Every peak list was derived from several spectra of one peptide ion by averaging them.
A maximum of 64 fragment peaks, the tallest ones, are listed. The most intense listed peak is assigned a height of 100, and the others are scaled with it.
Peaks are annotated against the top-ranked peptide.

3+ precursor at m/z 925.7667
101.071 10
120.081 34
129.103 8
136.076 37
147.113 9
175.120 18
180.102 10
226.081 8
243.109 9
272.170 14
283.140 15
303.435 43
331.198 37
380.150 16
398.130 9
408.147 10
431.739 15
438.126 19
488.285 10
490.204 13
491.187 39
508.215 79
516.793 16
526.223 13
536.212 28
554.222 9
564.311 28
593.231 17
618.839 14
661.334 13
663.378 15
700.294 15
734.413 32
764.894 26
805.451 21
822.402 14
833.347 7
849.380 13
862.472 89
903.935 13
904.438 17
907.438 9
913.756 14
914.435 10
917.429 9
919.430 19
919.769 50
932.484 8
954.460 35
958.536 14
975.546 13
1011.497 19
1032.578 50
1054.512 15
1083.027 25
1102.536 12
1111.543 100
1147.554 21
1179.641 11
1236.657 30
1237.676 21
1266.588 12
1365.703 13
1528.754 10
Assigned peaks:
y1	175.120
y5	564.311
y6	663.378
y7	734.413
y8	805.451
y9	862.472
y9++	431.739
y10	975.546
y10++	488.285
y11	1032.578
y11++	516.793
y12	1179.641
y13	1236.657
y13++	618.839
y14	1365.703
y15	1528.754
y15++	764.894
y16++	822.402
y17++	903.935
y18++	954.460
y20++	1054.512
y21++	1083.027
y22++	1111.543
b2	226.081
b4	398.130
b6	554.222
y10-NH3	958.536
y22-H2O++	1102.536
y26-H2O++	1266.588
b5-NH3	438.126
b6-H2O	536.212
b7-H2O	593.231
a6	526.223
parent-H2O+++	919.769
int. TYD	380.150
immonium F	120.081
immonium Y	136.076
y17++ 13C	904.438
y13 13C	1237.676
Top hit: Q(pyro)NGDGVGGSITYDYEGFGIGAAVSSSKR 99%
Formula: C119H179N33O44
Cleavages seen: 20 of 27
Residues the ladder does not order: Q1-N2, G3-D4, G5-V6, S9-I10, S24-K27

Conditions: Species: Escherichia coli. Fragmentation was carried out by HCD.